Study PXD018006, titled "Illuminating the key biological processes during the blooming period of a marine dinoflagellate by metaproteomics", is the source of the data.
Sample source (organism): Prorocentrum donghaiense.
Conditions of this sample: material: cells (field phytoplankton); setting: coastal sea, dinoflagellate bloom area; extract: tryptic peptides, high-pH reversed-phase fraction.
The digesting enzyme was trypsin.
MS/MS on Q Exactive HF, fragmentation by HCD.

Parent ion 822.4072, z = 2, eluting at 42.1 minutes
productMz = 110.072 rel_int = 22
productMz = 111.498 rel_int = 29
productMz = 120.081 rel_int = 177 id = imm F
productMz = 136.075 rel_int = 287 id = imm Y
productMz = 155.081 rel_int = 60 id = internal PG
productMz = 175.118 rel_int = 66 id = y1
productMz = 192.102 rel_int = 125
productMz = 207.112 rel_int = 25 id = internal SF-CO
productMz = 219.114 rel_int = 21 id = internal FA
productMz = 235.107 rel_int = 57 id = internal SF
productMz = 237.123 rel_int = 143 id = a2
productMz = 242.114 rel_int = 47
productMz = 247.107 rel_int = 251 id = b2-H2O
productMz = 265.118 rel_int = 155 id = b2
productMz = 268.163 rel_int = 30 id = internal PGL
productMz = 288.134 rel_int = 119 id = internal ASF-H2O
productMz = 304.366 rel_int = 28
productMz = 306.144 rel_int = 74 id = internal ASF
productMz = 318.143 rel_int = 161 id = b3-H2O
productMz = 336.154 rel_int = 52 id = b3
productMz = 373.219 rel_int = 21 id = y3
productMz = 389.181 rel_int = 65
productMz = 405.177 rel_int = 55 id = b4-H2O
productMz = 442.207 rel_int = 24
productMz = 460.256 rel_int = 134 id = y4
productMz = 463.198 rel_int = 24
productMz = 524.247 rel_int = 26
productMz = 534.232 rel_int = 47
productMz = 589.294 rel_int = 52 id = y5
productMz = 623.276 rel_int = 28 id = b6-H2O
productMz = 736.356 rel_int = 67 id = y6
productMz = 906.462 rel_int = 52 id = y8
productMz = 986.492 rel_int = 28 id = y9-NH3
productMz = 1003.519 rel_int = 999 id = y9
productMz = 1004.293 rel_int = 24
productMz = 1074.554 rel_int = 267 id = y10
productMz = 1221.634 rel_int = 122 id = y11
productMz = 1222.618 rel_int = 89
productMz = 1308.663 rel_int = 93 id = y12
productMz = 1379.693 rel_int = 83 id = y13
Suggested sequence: YTASFAPGLFESPTR
Estimated probability: 0.99
Alternatives: none close
Elemental formula: C76H110N18O23
Theoretical neutral mass: 1642.7991 Da
Precursor error: +0.4 ppm
Matched intensity: 87%
Cleavages seen: 11 of 14
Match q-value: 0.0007
Measured neutral mass: 1642.800 Da